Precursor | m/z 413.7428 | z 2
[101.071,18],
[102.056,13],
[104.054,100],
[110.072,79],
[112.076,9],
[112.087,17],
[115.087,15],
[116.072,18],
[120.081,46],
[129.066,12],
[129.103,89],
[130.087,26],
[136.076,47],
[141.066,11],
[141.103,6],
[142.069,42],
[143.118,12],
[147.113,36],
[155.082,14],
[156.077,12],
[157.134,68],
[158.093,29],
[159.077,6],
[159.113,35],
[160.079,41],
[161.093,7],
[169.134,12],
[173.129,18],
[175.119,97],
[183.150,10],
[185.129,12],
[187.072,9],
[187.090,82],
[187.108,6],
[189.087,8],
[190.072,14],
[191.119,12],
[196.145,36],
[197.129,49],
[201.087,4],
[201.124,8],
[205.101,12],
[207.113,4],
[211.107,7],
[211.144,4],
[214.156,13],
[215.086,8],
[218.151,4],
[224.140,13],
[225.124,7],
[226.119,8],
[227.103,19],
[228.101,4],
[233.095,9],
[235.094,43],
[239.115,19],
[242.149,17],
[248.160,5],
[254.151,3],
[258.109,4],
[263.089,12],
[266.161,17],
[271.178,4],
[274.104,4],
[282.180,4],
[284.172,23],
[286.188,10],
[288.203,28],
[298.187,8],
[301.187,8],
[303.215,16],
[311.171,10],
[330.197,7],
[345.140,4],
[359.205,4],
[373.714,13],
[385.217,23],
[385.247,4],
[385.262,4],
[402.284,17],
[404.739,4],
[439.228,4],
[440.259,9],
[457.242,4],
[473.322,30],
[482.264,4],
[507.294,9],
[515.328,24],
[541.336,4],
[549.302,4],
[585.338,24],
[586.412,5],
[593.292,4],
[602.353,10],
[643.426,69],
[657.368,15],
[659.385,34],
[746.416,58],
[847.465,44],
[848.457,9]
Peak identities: no assignments
Sequences that fit: unassigned

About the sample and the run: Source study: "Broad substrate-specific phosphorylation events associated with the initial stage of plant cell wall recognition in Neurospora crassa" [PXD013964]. Sample: Neurospora crassa. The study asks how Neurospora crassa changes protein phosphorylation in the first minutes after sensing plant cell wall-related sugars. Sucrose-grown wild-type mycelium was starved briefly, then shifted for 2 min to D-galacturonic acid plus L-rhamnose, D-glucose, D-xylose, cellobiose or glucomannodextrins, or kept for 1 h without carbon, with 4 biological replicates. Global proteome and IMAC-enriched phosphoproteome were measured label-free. The sample: strain: FGSC 2489; genotype: wild type; medium: Vogel's salts, pre-grown on 2% sucrose; treatment: D-galacturonic acid + L-rhamnose; dose: 1 mM each; time: 2 minute. The protease here was trypsin. These spectra were measured on Q Exactive.